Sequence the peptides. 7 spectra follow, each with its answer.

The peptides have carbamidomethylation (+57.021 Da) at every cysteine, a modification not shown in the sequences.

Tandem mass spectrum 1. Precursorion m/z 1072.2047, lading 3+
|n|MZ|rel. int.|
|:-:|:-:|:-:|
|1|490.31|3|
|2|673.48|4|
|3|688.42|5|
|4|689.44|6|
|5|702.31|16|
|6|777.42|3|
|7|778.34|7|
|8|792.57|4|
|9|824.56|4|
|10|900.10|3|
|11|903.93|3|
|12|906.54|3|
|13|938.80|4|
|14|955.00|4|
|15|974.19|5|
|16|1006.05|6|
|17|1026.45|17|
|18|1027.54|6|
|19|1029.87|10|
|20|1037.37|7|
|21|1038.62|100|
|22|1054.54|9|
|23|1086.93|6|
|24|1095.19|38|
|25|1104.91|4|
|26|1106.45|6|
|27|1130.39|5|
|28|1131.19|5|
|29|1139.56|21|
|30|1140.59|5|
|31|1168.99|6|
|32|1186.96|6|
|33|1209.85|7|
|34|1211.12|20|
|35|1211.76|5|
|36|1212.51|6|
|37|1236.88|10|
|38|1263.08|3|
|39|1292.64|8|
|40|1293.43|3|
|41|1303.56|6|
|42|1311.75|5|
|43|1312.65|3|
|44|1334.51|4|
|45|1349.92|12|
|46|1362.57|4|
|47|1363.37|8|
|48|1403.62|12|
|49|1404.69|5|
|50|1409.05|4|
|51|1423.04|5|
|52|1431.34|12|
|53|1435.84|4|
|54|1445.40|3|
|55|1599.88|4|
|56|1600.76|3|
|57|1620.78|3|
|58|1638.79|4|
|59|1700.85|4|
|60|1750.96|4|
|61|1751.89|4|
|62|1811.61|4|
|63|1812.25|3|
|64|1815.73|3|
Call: WIDTQVVLALPYDTPVPGYMNNTVNTMR(+6.02) - good
Matched intensity: 53%
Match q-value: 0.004
Species: Homo sapiens
Precursor neutral mass: 3213.592 Da
Peak annotations:
702.31  y_12^2
906.54  b_16^2
955.00  b_17^2
1026.45  b_9
1027.54  b_9+i
1029.87  y_18-18^2 or y_18-17^2
1038.62  y_18^2
1095.19  y_19^2
1139.56  b_10
1140.59  b_10+i
1236.88  y_22^2
1349.92  y_24^2
1403.62  y_12
1404.69  y_12+i
1599.88  y_14
1600.76  y_14+i
1700.85  y_15
1815.73  y_16

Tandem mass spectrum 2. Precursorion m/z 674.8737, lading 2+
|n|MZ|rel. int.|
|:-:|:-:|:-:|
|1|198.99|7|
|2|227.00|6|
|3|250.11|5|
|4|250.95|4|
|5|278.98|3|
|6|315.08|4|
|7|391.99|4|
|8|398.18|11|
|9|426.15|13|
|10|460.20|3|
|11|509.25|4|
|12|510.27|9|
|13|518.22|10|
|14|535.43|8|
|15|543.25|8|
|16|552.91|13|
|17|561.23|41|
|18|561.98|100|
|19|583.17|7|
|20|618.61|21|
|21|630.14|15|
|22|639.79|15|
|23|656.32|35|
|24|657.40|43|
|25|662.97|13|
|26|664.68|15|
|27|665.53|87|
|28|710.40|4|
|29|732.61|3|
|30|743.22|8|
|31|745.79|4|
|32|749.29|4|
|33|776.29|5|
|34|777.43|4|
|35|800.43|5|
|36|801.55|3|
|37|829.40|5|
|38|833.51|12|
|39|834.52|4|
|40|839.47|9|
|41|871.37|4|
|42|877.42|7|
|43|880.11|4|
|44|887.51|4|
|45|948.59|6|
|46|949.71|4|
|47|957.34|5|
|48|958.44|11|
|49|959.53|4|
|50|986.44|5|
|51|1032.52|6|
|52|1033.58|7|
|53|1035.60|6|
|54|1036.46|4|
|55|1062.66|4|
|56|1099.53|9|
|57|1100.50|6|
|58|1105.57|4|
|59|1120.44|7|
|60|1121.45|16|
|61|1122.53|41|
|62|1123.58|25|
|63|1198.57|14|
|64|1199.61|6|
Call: LISSDGHEFIVK(+4.03) - firm
Matched intensity: 52%
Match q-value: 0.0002
Species: Homo sapiens
Precursor neutral mass: 1347.733 Da
Peak annotations:
250.11  y_2
510.27  y_4
518.22  y_9^2
552.91  y_10-18^2
561.98  y_10^2
618.61  y_11^2
665.53  precursor-18^2
710.40  b_7
833.51  y_7
834.52  y_7+i
839.47  b_8
948.59  y_8
958.44  a_9
986.44  b_9
1035.60  y_9
1036.46  y_9+i
1099.53  b_10
1100.50  b_10+i
1105.57  y_10-17
1122.53  y_10
1123.58  y_10+i
1198.57  b_11
1199.61  b_11+i

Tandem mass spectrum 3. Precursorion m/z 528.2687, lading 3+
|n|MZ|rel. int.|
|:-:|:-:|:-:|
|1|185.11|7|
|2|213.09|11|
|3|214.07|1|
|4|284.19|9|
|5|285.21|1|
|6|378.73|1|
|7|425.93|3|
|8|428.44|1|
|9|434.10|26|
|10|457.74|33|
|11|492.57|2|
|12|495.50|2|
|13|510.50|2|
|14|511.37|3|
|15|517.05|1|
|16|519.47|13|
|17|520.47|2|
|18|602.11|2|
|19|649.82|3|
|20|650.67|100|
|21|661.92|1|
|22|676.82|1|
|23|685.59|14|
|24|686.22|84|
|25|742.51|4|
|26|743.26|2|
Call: VLAPGASHPGEEEGAR(+6.02) - good
Matched intensity: 85%
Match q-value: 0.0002
Species: Homo sapiens
Precursor neutral mass: 1581.784 Da
Peak annotations:
185.11  a_2
213.09  b_2
284.19  b_3
425.93  y_8^2
434.10  y_13^3
457.74  y_14^3
495.50  y_15^3
602.11  y_12^2
650.67  y_13^2
686.22  y_14^2
742.51  y_15^2

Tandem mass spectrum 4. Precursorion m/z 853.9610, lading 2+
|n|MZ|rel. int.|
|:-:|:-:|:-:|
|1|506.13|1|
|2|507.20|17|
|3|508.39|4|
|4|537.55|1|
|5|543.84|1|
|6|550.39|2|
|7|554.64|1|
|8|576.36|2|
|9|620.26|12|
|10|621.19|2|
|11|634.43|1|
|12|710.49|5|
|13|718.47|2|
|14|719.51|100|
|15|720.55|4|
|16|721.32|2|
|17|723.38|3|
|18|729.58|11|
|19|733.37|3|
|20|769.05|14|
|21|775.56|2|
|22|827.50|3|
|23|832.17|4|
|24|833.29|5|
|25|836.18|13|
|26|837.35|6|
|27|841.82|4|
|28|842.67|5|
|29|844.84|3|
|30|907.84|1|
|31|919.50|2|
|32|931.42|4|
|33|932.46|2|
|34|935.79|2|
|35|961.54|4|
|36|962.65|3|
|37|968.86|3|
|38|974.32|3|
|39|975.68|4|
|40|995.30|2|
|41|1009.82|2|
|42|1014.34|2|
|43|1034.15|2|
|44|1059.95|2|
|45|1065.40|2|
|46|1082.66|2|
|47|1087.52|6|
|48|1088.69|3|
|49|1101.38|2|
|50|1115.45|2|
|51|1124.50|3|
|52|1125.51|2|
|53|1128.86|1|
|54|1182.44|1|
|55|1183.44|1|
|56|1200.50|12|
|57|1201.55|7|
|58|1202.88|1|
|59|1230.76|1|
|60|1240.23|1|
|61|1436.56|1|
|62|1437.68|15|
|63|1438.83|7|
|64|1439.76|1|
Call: GLVPTDYVEILPSDGK(+4.03) - good
Matched intensity: 64%
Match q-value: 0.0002
Species: Homo sapiens
Precursor neutral mass: 1705.907 Da
Peak annotations:
507.20  y_5
508.39  y_5+i
620.26  y_6
621.19  y_6+i
718.47  a_7
719.51  y_13^2
733.37  y_7
769.05  y_14^2
827.50  b_8-18
961.54  y_9
962.65  y_9+i
974.32  b_9
1087.52  b_10
1088.69  b_10+i
1124.50  y_10
1125.51  y_10+i
1200.50  b_11
1201.55  b_11+i
1437.68  y_13
1438.83  y_13+i

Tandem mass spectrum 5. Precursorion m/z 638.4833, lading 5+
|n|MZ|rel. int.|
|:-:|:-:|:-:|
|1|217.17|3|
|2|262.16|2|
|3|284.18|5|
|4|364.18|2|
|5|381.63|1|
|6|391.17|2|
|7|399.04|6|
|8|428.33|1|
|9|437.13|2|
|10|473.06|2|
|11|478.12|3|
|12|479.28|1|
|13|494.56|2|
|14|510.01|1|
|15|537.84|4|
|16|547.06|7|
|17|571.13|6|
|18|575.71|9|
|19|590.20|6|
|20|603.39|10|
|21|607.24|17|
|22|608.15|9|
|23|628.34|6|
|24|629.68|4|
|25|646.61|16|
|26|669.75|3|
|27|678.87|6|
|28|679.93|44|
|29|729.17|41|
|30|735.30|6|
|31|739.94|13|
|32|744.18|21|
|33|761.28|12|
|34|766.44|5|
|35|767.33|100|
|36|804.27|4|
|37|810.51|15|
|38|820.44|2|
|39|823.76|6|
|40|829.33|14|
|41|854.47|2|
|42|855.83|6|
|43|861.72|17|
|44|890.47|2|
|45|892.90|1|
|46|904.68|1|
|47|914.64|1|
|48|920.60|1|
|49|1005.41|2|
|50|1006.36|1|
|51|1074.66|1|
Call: SEFNEPGEDFTEVHQNWNAHSSASEHAK(+4.03) - firm
Matched intensity: 67%
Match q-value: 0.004
Species: Homo sapiens
Precursor neutral mass: 3187.380 Da
Peak annotations:
217.17  b_2
478.12  b_4
575.71  y_5
603.39  y_16^3
607.24  b_5
608.15  b_5+i
628.34  y_6-18
646.61  y_6
679.93  y_18^3
729.17  y_19^3
761.28  b_7
767.33  y_20^3
829.33  y_22^3
854.47  y_15^2
861.72  y_23^3
890.47  b_8

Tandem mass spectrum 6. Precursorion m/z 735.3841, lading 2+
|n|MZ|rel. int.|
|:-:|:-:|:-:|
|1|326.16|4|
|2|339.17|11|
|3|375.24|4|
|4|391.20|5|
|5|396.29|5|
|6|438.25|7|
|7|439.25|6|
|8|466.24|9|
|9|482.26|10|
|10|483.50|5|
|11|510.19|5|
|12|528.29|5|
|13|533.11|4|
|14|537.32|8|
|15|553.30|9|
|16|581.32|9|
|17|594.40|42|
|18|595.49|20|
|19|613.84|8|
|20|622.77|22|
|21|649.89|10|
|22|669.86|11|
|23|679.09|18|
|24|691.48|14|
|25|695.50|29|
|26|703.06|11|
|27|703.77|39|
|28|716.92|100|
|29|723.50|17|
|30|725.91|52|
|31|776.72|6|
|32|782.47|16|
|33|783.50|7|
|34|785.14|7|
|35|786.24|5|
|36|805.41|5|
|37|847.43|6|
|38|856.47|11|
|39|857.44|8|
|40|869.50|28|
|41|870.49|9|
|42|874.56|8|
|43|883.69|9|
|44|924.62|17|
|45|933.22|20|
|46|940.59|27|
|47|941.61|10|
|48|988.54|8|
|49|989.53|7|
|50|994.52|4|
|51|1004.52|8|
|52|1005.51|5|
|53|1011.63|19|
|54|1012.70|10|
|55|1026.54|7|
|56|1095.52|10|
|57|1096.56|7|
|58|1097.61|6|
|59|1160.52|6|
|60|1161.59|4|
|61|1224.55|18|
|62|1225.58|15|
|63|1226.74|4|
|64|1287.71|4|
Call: IK(+4.03)ETM(+15.99)YFAPSMK(+4.03) - firm
Matched intensity: 20%
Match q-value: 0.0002
Species: Homo sapiens
Precursor neutral mass: 1468.754 Da
Peak annotations:
375.24  b_3
466.24  y_4
537.32  y_5
679.09  y_11^2
725.91  precursor-18^2
847.43  y_7
994.52  y_8
1004.52  b_8
1005.51  b_8+i
1095.52  y_9
1096.56  y_9+i
1160.52  a_10
1224.55  y_10
1225.58  y_10+i

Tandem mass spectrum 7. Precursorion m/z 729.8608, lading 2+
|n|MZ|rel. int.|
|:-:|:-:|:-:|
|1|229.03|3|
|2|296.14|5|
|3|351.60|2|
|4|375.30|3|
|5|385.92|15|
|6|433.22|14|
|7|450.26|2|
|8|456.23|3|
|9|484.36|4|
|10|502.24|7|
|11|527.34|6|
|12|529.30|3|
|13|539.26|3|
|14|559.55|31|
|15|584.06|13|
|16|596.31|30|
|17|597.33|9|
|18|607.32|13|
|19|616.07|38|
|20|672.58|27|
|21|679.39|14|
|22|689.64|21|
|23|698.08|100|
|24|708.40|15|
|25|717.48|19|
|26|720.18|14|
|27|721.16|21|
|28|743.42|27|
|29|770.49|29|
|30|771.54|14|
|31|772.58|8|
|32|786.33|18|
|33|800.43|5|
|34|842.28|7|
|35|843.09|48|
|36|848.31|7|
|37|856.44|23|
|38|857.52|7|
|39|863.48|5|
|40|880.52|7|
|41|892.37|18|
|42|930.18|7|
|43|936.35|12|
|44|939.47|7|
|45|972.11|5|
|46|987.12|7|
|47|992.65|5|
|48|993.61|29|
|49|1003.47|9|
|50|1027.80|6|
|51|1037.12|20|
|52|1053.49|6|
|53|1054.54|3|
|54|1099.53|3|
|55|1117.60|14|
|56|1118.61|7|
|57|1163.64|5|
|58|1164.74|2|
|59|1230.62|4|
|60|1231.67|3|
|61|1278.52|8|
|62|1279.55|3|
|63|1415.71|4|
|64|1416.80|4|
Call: DIINM(+15.99)LFYHDR(+6.02) - firm
Matched intensity: 37%
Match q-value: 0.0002
Species: Homo sapiens
Precursor neutral mass: 1457.707 Da
Peak annotations:
229.03  b_2
296.14  y_2
433.22  y_3
456.23  b_4
502.24  y_7^2
559.55  y_8^2
596.31  y_4
597.33  y_4+i
616.07  y_9^2
672.58  y_10^2
721.16  precursor-18^2
743.42  y_5
856.44  y_6
857.52  y_6+i
863.48  b_7
1003.47  y_7
1099.53  y_8-18
1117.60  y_8
1118.61  y_8+i
1163.64  b_9
1164.74  b_9+i
1230.62  y_9
1231.67  y_9+i
1278.52  b_10
1279.55  b_10+i

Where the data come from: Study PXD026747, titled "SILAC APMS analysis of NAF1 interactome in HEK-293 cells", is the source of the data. The material is from Homo sapiens. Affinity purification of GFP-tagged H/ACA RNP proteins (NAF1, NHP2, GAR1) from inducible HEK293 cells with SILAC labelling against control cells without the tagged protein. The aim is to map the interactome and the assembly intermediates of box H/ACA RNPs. The proteins underwent trypsin digestion. Data were collected on LTQ Orbitrap Elite. Fragment m/z values are accurate only to about 0.5.